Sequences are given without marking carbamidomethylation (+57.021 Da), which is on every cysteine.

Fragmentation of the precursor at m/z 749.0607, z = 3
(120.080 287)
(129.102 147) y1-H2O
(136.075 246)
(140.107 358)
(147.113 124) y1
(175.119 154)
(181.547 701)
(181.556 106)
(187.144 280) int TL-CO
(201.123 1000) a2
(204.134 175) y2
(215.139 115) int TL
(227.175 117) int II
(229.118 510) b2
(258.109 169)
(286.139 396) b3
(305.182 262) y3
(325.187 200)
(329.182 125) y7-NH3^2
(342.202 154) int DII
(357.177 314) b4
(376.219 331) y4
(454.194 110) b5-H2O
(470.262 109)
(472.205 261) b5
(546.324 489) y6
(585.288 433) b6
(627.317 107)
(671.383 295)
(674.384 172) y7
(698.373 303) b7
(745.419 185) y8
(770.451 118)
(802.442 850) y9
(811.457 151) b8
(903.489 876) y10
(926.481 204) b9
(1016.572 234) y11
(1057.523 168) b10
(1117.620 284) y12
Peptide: DLGADIILDMATLTGAQGIATGK
Estimated probability: 0.99
PTMs: none; Formula: C96H165N25O34S; Calculated monoisotopic mass: 2244.1671 Da; Share of listed intensity explained: 75%; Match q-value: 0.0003; Species: Homo sapiens; Precursor neutral mass: 2244.160 Da

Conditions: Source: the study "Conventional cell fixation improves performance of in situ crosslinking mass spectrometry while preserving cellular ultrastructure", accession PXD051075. Organisms in this study: Escherichia coli and Homo sapiens. Experimental condition: strain: A549; material: cells; treatment: no fixation; dose: 1 mM labeling reagent; time: 30 min labeling; medium: Ham's F-12K with 10% FBS. Proteolysis was carried out with trypsin. Which instrument and fragmentation? Orbitrap Eclipse and HCD.